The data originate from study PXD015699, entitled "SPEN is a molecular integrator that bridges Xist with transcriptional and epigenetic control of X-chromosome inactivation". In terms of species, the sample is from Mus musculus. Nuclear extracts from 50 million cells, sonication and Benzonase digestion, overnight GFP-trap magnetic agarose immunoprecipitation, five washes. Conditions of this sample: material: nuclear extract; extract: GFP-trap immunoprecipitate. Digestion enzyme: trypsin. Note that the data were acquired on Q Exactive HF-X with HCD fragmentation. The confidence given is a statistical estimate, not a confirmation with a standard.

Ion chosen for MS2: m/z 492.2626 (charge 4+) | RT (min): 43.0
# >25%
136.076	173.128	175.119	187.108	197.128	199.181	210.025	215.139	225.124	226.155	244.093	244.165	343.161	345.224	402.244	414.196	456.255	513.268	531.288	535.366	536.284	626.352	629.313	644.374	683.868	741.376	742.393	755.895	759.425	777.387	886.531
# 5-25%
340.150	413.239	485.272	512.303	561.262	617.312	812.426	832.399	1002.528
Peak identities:
  187.108 a2
  226.155 y2-H2O
  244.165 y2
  343.161 b3
  414.196 internal-DQLG
  456.255 y12³⁺
  485.272 a5
  512.303 y9²⁺
  513.268 b5
  626.352 y11²⁺
  683.868 y12²⁺
  755.895 y14²⁺
  812.426 y15²⁺
  886.531 y8
Candidate: VDQLGSDDIHTALKQTPK (highly likely, 90%)
Monoisotopic mass: 1965.0167 Da
Mass error: +2.3 ppm
Intensity explained: 33%
Bonds covered: 8 of 17
Source protein: AT-rich interactive domain-containing protein 5B (Arid5b, Q8BM75)
Location: 630-647
Precursor neutral mass: 1965.021 Da
Stretches of unproven order: V1-Q3, D8-I9, T11-T16, P17-K18